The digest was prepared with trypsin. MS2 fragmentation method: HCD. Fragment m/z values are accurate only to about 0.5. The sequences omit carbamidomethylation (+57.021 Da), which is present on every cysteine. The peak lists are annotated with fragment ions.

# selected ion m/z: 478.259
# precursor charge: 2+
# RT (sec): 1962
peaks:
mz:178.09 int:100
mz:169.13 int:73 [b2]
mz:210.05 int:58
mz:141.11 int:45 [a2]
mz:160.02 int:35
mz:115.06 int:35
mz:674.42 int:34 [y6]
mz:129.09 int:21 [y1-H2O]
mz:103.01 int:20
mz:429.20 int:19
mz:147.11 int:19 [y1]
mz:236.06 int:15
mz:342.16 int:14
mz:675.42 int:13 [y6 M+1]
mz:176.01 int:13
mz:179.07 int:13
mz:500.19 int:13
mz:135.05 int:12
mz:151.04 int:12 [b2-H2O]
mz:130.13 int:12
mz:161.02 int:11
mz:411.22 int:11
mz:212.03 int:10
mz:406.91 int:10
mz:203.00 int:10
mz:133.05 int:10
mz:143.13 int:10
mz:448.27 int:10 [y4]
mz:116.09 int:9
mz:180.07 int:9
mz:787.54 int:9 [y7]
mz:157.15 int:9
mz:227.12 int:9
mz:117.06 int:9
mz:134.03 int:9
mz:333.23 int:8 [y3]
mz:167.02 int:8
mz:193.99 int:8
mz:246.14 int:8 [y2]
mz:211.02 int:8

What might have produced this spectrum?
PALPEDSVK, 0.99

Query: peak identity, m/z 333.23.
The peak at m/z 333.23 comes from y3, that is, the last 3 residues (SVK), charge 1+.

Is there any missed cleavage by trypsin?
Missed sites: 0.

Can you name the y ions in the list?
y1, y2, y3, y4, y6 and y7.

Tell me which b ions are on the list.
b2.